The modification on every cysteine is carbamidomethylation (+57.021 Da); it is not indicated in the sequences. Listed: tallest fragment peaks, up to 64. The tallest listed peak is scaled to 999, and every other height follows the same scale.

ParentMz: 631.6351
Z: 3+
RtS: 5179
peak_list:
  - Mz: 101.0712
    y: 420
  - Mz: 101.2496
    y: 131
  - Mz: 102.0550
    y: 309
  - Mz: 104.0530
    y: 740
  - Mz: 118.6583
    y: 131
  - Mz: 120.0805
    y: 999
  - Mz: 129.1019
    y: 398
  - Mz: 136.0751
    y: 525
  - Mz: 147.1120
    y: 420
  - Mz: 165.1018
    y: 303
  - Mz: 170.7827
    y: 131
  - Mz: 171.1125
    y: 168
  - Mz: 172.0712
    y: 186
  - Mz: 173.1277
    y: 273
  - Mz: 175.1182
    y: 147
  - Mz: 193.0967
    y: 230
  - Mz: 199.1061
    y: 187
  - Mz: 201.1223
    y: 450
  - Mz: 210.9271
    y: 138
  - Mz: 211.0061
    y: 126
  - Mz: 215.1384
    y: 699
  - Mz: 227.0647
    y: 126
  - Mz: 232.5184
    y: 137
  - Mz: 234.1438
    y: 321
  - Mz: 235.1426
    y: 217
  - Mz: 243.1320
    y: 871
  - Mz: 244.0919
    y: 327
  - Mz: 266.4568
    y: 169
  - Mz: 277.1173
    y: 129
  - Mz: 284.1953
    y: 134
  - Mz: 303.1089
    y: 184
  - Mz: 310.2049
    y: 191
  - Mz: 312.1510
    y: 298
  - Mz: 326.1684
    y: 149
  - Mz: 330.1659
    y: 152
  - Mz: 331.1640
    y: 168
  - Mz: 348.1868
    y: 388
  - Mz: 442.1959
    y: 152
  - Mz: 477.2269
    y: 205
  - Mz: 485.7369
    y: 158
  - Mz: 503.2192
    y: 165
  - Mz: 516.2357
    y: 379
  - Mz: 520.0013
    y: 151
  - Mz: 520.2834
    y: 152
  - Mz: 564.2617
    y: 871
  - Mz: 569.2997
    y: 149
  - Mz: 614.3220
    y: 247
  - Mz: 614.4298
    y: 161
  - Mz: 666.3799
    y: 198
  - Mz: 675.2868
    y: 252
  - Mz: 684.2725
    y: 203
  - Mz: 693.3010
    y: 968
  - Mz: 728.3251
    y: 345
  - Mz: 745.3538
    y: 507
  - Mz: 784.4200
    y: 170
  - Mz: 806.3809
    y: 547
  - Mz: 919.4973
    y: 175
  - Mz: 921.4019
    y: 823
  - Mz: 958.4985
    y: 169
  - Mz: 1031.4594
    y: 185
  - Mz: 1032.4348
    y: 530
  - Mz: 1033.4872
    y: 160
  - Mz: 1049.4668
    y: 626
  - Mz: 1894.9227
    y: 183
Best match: LESLGNMVQDLESENSK (prob. 99%)
Modified residues: none
Monoisotopic mass: 1891.8833 Da
Bonds covered: 13 of 16
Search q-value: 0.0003
Organism: Marchantia polymorpha
Order not fixed by the main ion series: L1-E2, L4-N6
Identified fragments: y1 +K (147.1120), y2 +S (234.1438), y3 +N (348.1868), y4 +E (477.2269), y5 +S (564.2617), y6 +E (693.3010), y7 +L (806.3809), y8 +D (921.4019), y9 +Q (1049.4668), b2 +LE (243.1320), b3 +S (330.1659), b6 +LGN (614.3220), b7 +M (745.3538), y1-H2O (129.1019), y3-NH3 (331.1640), y6-H2O (675.2868), y9-H2O (1031.4594), y9-NH3 (1032.4348), y9-H2O++ (516.2357), b3-H2O (312.1510), b7-NH3 (728.3251), a2 (215.1384), int LG (171.1125), int GN (172.0712), int SL-CO (173.1277), int SL (201.1223), int QD (244.0919), int GNM (303.1089), immonium Q (101.0712), immonium E (102.0550), immonium M (104.0530)

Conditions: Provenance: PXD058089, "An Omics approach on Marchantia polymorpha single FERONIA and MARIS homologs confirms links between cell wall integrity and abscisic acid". The sample was prepared from Marchantia polymorpha. The sample: run type: fraction series; material: thallus with rhizoids; pooled conditions: Tak-1, Tak-2, Mpfer-1, Mpmri-1; extract: strong cation exchange fractionation; fraction: SCX fraction 6. For digestion, trypsin was used. Acquisition details: instrument Q Exactive Plus, fragmentation HCD.